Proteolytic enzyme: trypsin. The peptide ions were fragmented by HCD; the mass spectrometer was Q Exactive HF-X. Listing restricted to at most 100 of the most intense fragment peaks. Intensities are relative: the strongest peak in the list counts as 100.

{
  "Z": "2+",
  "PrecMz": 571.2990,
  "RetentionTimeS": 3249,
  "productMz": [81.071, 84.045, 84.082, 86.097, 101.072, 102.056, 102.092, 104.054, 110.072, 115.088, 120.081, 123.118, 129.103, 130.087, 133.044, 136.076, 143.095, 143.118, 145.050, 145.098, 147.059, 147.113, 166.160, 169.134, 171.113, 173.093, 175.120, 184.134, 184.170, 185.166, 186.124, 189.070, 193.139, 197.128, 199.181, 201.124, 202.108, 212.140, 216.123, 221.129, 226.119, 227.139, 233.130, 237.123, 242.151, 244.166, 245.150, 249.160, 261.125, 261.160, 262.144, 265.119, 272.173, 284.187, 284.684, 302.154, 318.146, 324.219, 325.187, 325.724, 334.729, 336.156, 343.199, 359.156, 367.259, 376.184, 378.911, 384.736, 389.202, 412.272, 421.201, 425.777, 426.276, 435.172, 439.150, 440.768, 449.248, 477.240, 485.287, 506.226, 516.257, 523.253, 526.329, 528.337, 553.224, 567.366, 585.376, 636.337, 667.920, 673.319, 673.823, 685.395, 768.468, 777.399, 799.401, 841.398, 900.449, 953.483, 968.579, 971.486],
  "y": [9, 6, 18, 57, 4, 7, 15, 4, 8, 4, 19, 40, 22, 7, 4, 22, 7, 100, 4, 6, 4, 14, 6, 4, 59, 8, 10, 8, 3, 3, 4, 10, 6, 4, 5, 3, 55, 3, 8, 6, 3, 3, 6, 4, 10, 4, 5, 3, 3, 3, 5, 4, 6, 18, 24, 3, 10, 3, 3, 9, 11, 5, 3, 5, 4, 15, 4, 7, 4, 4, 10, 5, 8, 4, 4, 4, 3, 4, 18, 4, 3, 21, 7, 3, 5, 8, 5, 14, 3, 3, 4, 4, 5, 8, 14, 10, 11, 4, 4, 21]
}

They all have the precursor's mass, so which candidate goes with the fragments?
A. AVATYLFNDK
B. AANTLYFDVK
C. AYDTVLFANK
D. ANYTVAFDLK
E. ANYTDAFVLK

A, AVATYLFNDK. The number of matched b and y ions is 11 for A, 1 for B, 2 for C, 1 for D and 1 for E.

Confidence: 99%
Peak assignments:
- K-NH3 immonium, 84.08
- L/I immonium, 86.10
- F immonium, 120.08
- y1-H2O, 129.10
- y1-NH3, 130.09
- Y immonium, 136.08
- a2, 143.12
- int. AT-CO, 145.10
- y1, 147.11
- b2, 171.11
- int. AT, 173.09
- int. TY-CO, 237.12
- b3, 242.15
- int. LF, 261.16
- y2, 262.14
- int. TY, 265.12
- int. ATY-H2O, 318.15
- b4-H2O, 325.19
- int. ATY, 336.16
- b4, 343.20
- y3-NH3, 359.16
- y3, 376.18
- y8-H2O++, 477.24
- y4-NH3, 506.23
- y4, 523.25
- y5, 636.34
- y6, 799.40
- y7, 900.45
- y8-H2O, 953.48
- y8, 971.49